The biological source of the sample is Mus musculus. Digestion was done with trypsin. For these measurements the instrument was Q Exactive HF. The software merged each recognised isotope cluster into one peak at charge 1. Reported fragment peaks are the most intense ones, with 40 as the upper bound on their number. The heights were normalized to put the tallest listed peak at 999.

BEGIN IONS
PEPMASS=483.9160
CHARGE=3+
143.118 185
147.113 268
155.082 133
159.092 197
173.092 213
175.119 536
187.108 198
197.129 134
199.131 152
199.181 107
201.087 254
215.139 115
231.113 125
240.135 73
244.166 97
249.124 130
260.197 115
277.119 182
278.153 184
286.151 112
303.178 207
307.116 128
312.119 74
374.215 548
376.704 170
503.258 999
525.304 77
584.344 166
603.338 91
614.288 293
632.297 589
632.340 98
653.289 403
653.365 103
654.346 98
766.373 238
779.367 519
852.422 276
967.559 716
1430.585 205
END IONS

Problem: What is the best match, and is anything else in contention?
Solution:
1. QKLTAEFEEAQR (near certain, 99%)

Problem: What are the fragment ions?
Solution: 155.082 = int(TA-H2O) | 173.092 = int(TA) | 175.119 = y1+ | 197.129 = int(LT-H2O) | 201.087 = int(AE) | 215.139 = int(LT) | 240.135 = b2-NH3+ | 249.124 = int(EF-CO) | 277.119 = int(EF) | 286.151 = y2-NH3+ | 303.178 = y2+ | 374.215 = y3+ | 503.258 = y4+ | 525.304 = b5-NH3+ | 614.288 = y5-H2O+ | 632.297 = y5+ | 653.365 = b6-H2O+ | 654.346 = b6-NH3+ | 779.367 = y6+

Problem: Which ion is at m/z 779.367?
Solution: The signal at m/z 779.367 is annotated y6+: the last 6 residues (FEEAQR), charge 1+.

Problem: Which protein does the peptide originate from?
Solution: Ribosome-binding protein 1 (Rrbp1, Q99PL5), residues 1504 to 1515.

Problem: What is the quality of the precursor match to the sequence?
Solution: Calc. m/z 483.9159, error +0.1 ppm.